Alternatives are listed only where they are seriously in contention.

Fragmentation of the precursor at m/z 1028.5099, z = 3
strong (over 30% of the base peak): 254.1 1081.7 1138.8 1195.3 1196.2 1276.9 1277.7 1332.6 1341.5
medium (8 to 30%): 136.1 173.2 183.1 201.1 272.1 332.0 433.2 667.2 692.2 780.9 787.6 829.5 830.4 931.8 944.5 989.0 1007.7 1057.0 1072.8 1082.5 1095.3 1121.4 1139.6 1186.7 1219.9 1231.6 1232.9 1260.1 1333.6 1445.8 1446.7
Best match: VTAMEYLNGQDCSLLLTATDDGAIRVWK (very high)
Chemical formula: C134H215N35O44S2
Precursor error: -0.8 ppm
Backbone bonds with an ion: 14 of 27
Species: Mus musculus
Measured neutral mass: 3082.508 Da
Fragment assignments: 1138.8 = y21++, 1195.3 = y22++, 1276.9 = y23++, 1081.7 = y20++, 1332.6 = y12, 254.1 = b3-H2O, 1341.5 = y24++, 1231.6 = y11, 944.5 = y8, 183.1 = b2-H2O, 1333.6 = y12 isotope, 931.8 = y17++, 201.1 = b2, 272.1 = b3, 136.1 = Imm-Y, 989.0 = y18++, 1445.8 = y13, 829.5 = y7, 173.2 = a2, 667.2 = y12++ or a6, 1446.7 = y13 isotope

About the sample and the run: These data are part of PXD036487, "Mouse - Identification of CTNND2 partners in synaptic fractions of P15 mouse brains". Sample: Mus musculus. The study seeks binding partners of the synaptic protein CTNND2 (delta-catenin) in developing synapses. Synaptic membrane fractions from postnatal day 15 mouse brains were immunoprecipitated with an anti-CTNND2 antibody or control rabbit IgG, and the bound proteins were identified by LC-MS/MS. The sample: strain: Swiss; material: brain synaptic membrane fraction; time: postnatal day 15. The proteins had been digested by trypsin. Fragmentation: HCD; instrument: Orbitrap Fusion. MS2 resolution: low (0.5 m/z tolerance).